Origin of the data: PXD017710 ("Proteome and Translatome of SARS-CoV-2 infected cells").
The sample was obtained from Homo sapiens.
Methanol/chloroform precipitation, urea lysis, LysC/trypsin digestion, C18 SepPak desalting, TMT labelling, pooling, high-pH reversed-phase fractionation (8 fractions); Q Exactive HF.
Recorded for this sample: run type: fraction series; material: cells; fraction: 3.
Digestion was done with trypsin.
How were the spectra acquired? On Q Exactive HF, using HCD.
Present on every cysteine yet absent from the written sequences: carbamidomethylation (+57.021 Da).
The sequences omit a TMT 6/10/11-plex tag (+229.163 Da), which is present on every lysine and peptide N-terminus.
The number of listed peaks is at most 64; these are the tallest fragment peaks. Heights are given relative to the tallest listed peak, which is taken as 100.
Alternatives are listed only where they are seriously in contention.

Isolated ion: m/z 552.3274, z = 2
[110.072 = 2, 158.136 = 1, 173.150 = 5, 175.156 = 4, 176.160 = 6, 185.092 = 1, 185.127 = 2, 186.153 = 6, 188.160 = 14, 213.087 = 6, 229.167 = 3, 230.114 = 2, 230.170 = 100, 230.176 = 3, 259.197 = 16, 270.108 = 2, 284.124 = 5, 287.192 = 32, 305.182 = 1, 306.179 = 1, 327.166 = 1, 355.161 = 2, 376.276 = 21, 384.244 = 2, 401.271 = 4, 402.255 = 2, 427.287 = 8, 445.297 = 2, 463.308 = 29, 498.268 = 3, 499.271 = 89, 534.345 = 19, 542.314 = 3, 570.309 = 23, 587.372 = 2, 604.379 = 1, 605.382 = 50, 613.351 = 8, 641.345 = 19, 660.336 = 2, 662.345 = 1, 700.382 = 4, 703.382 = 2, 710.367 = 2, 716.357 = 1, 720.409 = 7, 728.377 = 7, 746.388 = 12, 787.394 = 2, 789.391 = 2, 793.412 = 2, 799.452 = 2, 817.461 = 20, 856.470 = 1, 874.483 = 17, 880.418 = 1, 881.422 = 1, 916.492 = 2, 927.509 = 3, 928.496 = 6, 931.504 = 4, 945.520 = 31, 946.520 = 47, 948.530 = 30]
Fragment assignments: 376.276 y(1); 463.308 y(2); 534.345 y(3); 605.382 y(4); 720.409 y(5); 817.461 y(6); 287.192 b(1); 384.244 b(2); 499.271 b(3); 570.309 b(4); 641.345 b(5); 728.377 b(6); 445.297 y(2)-H2O; 587.372 y(4)-H2O; 703.382 y(5)-NH3; 799.452 y(6)-H2O; 710.367 b(6)-H2O; 259.197 a(1); 542.314 a(4); 613.351 a(5); 700.382 a(6); 185.092 int(PD-CO); 213.087 int(PD); 230.114 int(AAS); 284.124 int(PDA); 355.161 int(PDAA); 230.170 cleaved tag
Sequence: GPDAASK
Confidence in the match: almost certain
Close rivals: none found
Modifications: only the fixed ones | Molecular formula: C42[13C]8H84N10[15N]2O15 | Precursor error: +1.3 ppm | Backbone bonds with an ion: 6 of 6 | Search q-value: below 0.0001 | Protein's organism: Homo sapiens | Measured neutral mass: 1102.640 Da | Residues whose order the peaks leave open: none